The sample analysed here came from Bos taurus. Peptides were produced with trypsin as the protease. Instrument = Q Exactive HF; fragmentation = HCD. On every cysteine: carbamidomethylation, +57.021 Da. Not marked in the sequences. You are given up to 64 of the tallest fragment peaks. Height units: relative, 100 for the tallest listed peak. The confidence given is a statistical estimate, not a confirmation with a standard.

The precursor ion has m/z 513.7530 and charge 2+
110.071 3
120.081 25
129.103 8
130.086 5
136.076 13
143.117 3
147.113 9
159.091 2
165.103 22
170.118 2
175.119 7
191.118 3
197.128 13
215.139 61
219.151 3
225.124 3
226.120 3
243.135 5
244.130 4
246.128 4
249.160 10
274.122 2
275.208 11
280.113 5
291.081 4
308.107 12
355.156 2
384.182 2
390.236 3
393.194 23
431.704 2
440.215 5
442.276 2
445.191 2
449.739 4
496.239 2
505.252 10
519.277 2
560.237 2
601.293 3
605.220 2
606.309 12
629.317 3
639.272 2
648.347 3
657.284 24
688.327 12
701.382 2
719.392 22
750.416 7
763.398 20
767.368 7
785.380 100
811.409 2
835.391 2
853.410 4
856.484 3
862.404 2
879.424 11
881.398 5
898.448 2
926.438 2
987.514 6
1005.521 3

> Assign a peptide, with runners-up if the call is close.
FCLSEDKK
Probability correct: 99%

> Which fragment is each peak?
y1 147.113 | y2 275.208 | y3 390.236 | y4 519.277 | y5 606.309 | y6 719.392 | y7 879.424 | y7^2 440.215 | b2 308.107 | y1-H2O 129.103 | y1-NH3 130.086 | y6-H2O 701.382 | y7-NH3 862.404 | y7-NH3^2 431.704 | a2 280.113 | a3 393.194 | internal LSED 445.191 | F immonium 120.081

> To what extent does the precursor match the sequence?
Computed m/z 513.7499, giving +6.1 ppm error.

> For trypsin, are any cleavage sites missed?
The enzyme failed to cut after K7, giving a count of 1.

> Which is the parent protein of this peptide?
Cofilin-1 (CFL1, Q5E9F7), residues 38 to 45.